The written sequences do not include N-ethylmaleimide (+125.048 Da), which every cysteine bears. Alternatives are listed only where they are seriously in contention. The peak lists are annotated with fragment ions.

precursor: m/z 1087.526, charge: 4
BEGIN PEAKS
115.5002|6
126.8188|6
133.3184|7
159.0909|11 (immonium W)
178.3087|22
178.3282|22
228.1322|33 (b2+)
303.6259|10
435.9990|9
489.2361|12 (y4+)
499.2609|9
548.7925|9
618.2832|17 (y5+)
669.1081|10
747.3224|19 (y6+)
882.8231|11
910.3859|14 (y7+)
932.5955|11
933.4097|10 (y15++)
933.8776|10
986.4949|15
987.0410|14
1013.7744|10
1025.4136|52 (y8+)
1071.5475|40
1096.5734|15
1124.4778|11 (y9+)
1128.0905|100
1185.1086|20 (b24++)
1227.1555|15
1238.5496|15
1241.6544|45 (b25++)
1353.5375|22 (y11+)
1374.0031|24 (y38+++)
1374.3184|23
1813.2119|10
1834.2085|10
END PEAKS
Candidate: VQPPPPSHVGDLVPADTPHAVSVALPTWQDNVDYEEGEQR (90%)
Mods: none; Formula: C192H288N52O64; Monoisotopic mass: 4346.0880 Da; Measured neutral mass: 4346.075 Da; Residues whose order the peaks leave open: V1-Q2, P3-A24, P26-Q29, D30-N31, G37-R40

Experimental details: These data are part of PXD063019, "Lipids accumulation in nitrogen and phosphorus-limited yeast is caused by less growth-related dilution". Species in the dataset: Yarrowia lipolytica and Rhodotorula toruloides. Experimental condition: strain: IFO0880; material: cells; method: label-free data-dependent acquisition, Orbitrap Fusion Lumos. Proteolysis was carried out with trypsin. Fragmentation technique: HCD.